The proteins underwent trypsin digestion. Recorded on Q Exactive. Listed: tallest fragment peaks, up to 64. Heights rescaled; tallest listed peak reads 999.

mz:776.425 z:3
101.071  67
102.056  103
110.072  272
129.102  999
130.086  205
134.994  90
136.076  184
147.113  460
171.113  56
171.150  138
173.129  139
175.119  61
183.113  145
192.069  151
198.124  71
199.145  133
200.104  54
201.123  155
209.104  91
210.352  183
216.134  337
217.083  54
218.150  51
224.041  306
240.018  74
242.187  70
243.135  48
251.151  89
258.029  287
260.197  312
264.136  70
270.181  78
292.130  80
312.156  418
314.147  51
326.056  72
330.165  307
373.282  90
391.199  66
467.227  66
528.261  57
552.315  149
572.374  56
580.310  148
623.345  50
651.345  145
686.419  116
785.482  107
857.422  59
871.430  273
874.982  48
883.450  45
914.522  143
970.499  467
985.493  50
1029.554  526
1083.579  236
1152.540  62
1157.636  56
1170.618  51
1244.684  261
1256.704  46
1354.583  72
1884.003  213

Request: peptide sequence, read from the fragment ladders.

The 3+ precursor at m/z 776.425 corresponds to a neutral mass of 2326.253 Da.

y series, read from the C-terminus, starting from water plus a proton (19.018):
y1 147.113: +128.095 = K
y2 260.197: +113.084 = L/I
y3 373.282: +113.085 = L/I
y5 572.374: +199.092 = maybe A + Q; order not shown
y6 686.419: +114.045 = N
y7 785.482: +99.063 = V
y8 914.522: +129.040 = E
y9 1029.554: +115.032 = D
y11 1244.684: +215.130 = maybe K + S; order not shown
Whole peptide (MH+) minus the last y ion: 1082.58 = a gap (residues unknown)

b series (read from the N-terminus; start 1.007, a proton):
b2 201.123: +200.116 = maybe L/I + S, or T + V; order not shown
b3 330.165: +129.042 = E
b5 580.310: +250.145 = maybe H + L/I; order not shown
b6 651.345: +71.035 = A
b8 871.430: +220.085 = maybe G + Y; order not shown
b9 970.499: +99.069 = V
b10 1083.579: +113.080 = L/I
b11 1170.618: +87.039 = S

From b 1170.618, y 1029.554 and the neutral mass: 128.10 = K

Partial sequence: {200.116}E{250.145}A{220.085}VLSKDEVN{199.092}LLK. I and L are not distinguished.

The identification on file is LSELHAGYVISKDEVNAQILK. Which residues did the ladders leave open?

LS accounts for the 200.116 gap (calc. 200.116).
LH accounts for the 250.145 gap (calc. 250.143).
GY accounts for the 220.085 gap (calc. 220.085).
AQ accounts for the 199.092 gap (calc. 199.096).
Peptide mass: 2326.253 Da (calculated).

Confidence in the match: 0.99
Marked peaks:
- 129.10: y1-H2O
- 1029.55: y9
- 970.50: b9
- 147.11: y1
- 312.16: b3-H2O
- 216.13: int SK
- 260.20: y2
- 330.17: b3
- 871.43: b8
- 110.07: H immonium
- 1244.68: y11
- 1083.58: b10
- 130.09: y1-NH3
- 136.08: Y immonium
- 201.12: b2
- 552.32: a5
- 580.31: b5
- 651.35: b6
- 183.11: b2-H2O
- 914.52: y8
- 173.13: a2
- 686.42: y6
- 785.48: y7
- 102.06: E immonium
- 209.10: int HA
- 373.28: y3
- 251.15: int LH
- 292.13: int AGY
- 198.12: int SK-H2O
- 242.19: y2-H2O
- 101.07: Q immonium
- 467.23: int SELH
- 391.20: int AGYV
- 572.37: y5
- 200.10: int AQ
- 217.08: int SE
- 1170.62: b11
- 314.15: int NAQ
- 243.14: int EL